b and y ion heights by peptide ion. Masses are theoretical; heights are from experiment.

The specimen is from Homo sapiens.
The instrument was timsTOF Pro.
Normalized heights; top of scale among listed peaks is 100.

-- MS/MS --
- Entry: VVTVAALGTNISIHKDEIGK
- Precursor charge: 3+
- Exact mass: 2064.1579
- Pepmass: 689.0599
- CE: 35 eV
• 199.144 — 13 (b2),
• 204.134 — 20 (y2),
• 300.192 — 32 (b3),
• 317.218 — 19 (y3),
• 399.260 — 10 (b4),
• 413.725 — 10 (y7^2+),
• 446.261 — 12 (y4),
• 470.267 — 14 (y8^2+),
• 470.297 — 9 (b5),
• 513.783 — 6 (y9^2+),
• 541.334 — 7 (b6),
• 561.288 — 26 (y5),
• 570.325 — 8 (y10^2+),
• 627.346 — 14 (y11^2+),
• 654.419 — 6 (b7),
• 677.870 — 21 (y12^2+),
• 689.383 — 41 (y6),
• 706.381 — 63 (y13^2+),
• 762.923 — 43 (y14^2+),
• 798.441 — 32 (y15^2+),
• 812.488 — 5 (b9),
• 826.442 — 82 (y7),
• 833.960 — 100 (y16^2+),
• 874.981 — 6 (b17^2+),
• 883.494 — 44 (y17^2+),
• 926.531 — 4 (b10),
• 931.523 — 5 (b18^2+),
• 934.018 — 61 (y18^2+),
• 939.526 — 18 (y8),
• 983.552 — 15 (y19^2+),
• 1026.558 — 32 (y9),
• 1139.642 — 8 (y10),
• 1253.685 — 7 (y11),
• 1354.733 — 10 (y12),
• 1411.754 — 16 (y13),
• 1524.838 — 7 (y14),
• 1595.875 — 7 (y15)

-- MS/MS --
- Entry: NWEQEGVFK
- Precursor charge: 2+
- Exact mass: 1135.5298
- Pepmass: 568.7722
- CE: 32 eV
• 294.181 — 71 (y2),
• 301.130 — 39 (b2),
• 393.250 — 49 (y3),
• 450.271 — 55 (y4),
• 579.314 — 33 (y5),
• 687.273 — 26 (b5),
• 707.372 — 31 (y6),
• 744.295 — 30 (b6),
• 836.415 — 100 (y7),
• 843.363 — 32 (b7),
• 1022.494 — 37 (y8)

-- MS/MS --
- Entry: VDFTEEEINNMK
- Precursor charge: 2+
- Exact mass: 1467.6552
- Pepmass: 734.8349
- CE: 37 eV
• 215.103 — 18 (b2),
• 278.153 — 10 (y2),
• 362.171 — 39 (b3),
• 392.196 — 35 (y3),
• 463.219 — 35 (b4),
• 506.239 — 77 (y4),
• 592.261 — 37 (b5),
• 619.323 — 34 (y5),
• 721.304 — 14 (b6),
• 748.366 — 65 (y6),
• 850.346 — 15 (b7),
• 877.408 — 21 (y7),
• 963.431 — 9 (b8),
• 1006.451 — 100 (y8),
• 1077.474 — 11 (b9),
• 1107.499 — 79 (y9),
• 1191.516 — 5 (b10),
• 1254.567 — 29 (y10),
• 1322.557 — 8 (b11),
• 1369.594 — 12 (y11)

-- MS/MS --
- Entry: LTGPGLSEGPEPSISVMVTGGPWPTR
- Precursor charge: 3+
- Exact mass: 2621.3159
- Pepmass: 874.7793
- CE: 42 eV
• 373.219 — 82 (y3),
• 539.319 — 21 (b6),
• 551.279 — 55 (y10^2+),
• 559.299 — 36 (y4),
• 626.351 — 32 (b7),
• 656.352 — 37 (y5),
• 713.373 — 30 (y6),
• 755.393 — 19 (b8),
• 770.394 — 100 (y7),
• 792.914 — 24 (y15^2+),
• 812.415 — 25 (b9),
• 871.442 — 70 (y8),
• 970.510 — 35 (y9),
• 1038.510 — 33 (b11),
• 1042.510 — 28 (y20^2+),
• 1101.551 — 67 (y10),
• 1176.089 — 4 (y23^2+),
• 1200.619 — 50 (y11),
• 1204.599 — 31 (y24^2+),
• 1222.595 — 16 (b13),
• 1287.651 — 15 (y12),
• 1335.679 — 25 (b14)

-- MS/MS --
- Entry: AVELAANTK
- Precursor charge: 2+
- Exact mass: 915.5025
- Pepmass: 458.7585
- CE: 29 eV
• 248.160 — 60 (y2),
• 300.155 — 47 (b3),
• 362.203 — 43 (y3),
• 433.241 — 41 (y4),
• 504.278 — 99 (y5),
• 555.314 — 42 (b6),
• 617.362 — 100 (y6),
• 746.404 — 62 (y7)

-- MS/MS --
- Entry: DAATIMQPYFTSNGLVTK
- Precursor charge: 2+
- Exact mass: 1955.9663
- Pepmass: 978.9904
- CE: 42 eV
• 258.108 — 100 (b3),
• 359.156 — 80 (b4),
• 472.240 — 56 (b5),
• 603.281 — 66 (b6),
• 718.409 — 43 (y7),
• 731.339 — 63 (b7),
• 819.457 — 33 (y8),
• 966.525 — 43 (y9),
• 1226.642 — 39 (y11)

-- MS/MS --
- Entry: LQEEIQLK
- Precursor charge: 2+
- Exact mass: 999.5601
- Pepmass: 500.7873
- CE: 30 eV
• 242.150 — 14 (b2),
• 260.197 — 14 (y2),
• 371.193 — 10 (b3),
• 388.255 — 19 (y3),
• 500.235 — 13 (b4),
• 501.340 — 38 (y4),
• 613.319 — 12 (b5),
• 630.382 — 45 (y5),
• 741.378 — 13 (b6),
• 759.425 — 100 (y6),
• 887.483 — 33 (y7)

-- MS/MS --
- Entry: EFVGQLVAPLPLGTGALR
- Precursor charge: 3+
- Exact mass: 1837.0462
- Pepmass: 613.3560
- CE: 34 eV
• 376.187 — 6 (b3),
• 392.737 — 100 (y8^2+),
• 517.309 — 50 (y5),
• 574.331 — 58 (y6),
• 674.351 — 47 (b6),
• 687.415 — 54 (y7),
• 773.419 — 41 (b7),
• 784.468 — 74 (y8),
• 844.456 — 53 (b8),
• 994.604 — 62 (y10),
• 1065.641 — 42 (y11)

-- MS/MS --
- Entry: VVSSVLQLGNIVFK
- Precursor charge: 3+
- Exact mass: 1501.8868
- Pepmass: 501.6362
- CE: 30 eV
• 286.176 — 100 (b3),
• 294.181 — 31 (y2),
• 373.208 — 34 (b4),
• 393.250 — 65 (y3),
• 472.277 — 31 (b5),
• 506.334 — 53 (y4),
• 585.361 — 28 (b6),
• 620.377 — 46 (y5),
• 677.398 — 31 (y6),
• 918.541 — 38 (y8)

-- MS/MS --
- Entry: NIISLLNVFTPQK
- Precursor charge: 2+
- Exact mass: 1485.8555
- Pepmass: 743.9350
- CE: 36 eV
• 341.218 — 78 (b3),
• 372.224 — 100 (y3),
• 473.272 — 53 (y4),
• 620.340 — 67 (y5),
• 654.418 — 55 (b6),
• 719.409 — 77 (y6),
• 833.452 — 49 (y7),
• 946.536 — 60 (y8),
• 1115.646 — 72 (b10),
• 1146.652 — 26 (y10),
• 1259.736 — 49 (y11)

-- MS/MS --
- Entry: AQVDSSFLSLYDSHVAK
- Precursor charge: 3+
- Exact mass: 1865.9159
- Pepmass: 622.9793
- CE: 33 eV
• 410.203 — 8 (y7^2+),
• 466.745 — 100 (y8^2+),
• 541.309 — 75 (y5),
• 588.262 — 76 (b6),
• 656.336 — 69 (y6),
• 819.400 — 63 (y7),
• 932.484 — 67 (y8),
• 1019.516 — 75 (y9),
• 1132.600 — 78 (y10),
• 1453.732 — 66 (y13)